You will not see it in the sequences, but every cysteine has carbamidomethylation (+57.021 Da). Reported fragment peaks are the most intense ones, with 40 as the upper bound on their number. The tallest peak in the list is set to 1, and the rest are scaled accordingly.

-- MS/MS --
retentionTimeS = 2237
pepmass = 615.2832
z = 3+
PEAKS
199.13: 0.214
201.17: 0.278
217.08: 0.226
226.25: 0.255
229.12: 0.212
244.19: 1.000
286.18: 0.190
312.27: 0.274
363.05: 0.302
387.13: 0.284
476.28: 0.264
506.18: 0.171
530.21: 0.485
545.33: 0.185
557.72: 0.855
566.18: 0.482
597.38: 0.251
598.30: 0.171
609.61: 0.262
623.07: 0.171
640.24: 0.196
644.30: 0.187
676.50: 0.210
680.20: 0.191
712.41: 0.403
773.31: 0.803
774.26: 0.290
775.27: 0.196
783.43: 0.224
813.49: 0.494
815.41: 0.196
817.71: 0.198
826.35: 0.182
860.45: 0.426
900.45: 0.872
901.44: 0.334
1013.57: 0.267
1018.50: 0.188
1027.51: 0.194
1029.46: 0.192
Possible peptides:
#1 VADPQEGESASPMVSDPK (prob. 90%)
PTMs: none; Explained intensity: 35%; Protein's organism: Mus musculus; Neutral mass: 1842.828 Da; Order not fixed by the main ion series: V1-D3, P4-E6, G7-E8, S9-A10, V14-D16, P17-K18
Annotation: 226.25: y2-H2O; 244.19: y2; 286.18: b3; 387.13: y7++; 545.33: y5; 609.61: p-H2O+++; 640.24: b6; 676.50: y6; 773.31: y7; 774.26: y7 isotope; 826.35: b8; 860.45: y8; 1018.50: y10

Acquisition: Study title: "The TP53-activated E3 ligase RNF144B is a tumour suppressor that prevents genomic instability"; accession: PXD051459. The sample was prepared from Mus musculus. The study asks which proteins the TP53 target E3 ubiquitin ligase RNF144B controls during suppression of transformation. Oncogene-expressing (E1A and HRas G12V) mouse embryonic fibroblasts carrying a control shRNA against Renilla luciferase or an shRNA against Rnf144b were compared by label-free steady-state proteomics in three biological replicates each. Experimental condition: material: oncogene-expressing (E1A, HRas G12V) mouse embryonic fibroblasts; genotype: control shRNA (Renilla); medium: DMEM with 10% FBS. The proteins had been digested by trypsin. Data were collected with HCD fragmentation on Orbitrap Eclipse. Fragment masses are of low resolution, good to about 0.5 m/z.